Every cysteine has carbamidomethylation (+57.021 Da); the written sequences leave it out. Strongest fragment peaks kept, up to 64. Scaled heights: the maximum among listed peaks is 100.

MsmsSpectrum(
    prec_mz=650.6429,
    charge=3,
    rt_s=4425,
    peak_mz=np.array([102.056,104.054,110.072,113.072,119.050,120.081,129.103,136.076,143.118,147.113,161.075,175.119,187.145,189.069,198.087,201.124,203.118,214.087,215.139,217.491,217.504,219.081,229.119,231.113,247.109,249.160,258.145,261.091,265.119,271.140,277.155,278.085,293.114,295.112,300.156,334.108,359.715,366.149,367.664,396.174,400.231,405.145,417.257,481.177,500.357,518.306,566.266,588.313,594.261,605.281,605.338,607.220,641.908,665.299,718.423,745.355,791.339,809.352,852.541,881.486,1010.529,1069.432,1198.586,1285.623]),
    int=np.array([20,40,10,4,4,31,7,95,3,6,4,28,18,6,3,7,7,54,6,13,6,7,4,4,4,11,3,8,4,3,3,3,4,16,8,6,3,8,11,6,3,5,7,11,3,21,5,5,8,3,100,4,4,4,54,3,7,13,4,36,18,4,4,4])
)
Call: FM[Oxidation]ADIASGMEYLSTK[GG]R, probability 0.99
Modifications: oxidation on M2 and a diglycine remnant of ubiquitin on K15
Formula: C83H132N22O28S2
Monoisotopic mass: 1948.9023 Da
Precursor mass error: +2.3 ppm
Backbone bonds with an ion: 14 of 15
From protein: Tyrosine-protein kinase receptor UFO (AXL, P30530)
Protein positions: 652-667
Precursor neutral mass: 1948.907 Da
Labelled peaks:
ion	m/z
y1	175.12
y2	417.26
y3	518.31
y4	605.34
y5	718.42
y5(2+)	359.72
y6	881.49
y7	1010.53
y9	1198.59
y10	1285.62
b2	295.11
b3	366.15
b4	481.18
b5	594.26
b6	665.30
b8	809.35
b10	1069.43
y2-NH3	400.23
y4-NH3	588.31
b2-CH4SO	231.11
b8-CH4SO	745.36
b8-H2O	791.34
a5	566.27
internal GM-CO	161.08
internal GM	189.07
internal LS	201.12
internal M[Oxidation]A	219.08
internal DI	229.12
internal YL-CO	249.16
internal ME	261.09
internal EY-CO	265.12
internal YL	277.16
internal EY	293.11
internal ADI	300.16
internal M[Oxidation]AD	334.11
internal SGME	405.15
E immonium	102.06
M immonium	104.05
F immonium	120.08
Y immonium	136.08

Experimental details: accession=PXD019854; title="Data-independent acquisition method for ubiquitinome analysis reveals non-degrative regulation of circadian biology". Organism: Homo sapiens. Recorded for this sample: strain: U2OS; material: cells; treatment: MG132 (proteasome inhibitor); dose: 10 µM; time: 4 h; medium: DMEM with 10% fetal bovine serum; extract: diGly (K-ε-GG) antibody enrichment; fraction: pool P1. Proteins were cut into peptides with trypsin. These are HCD spectra acquired on Q Exactive.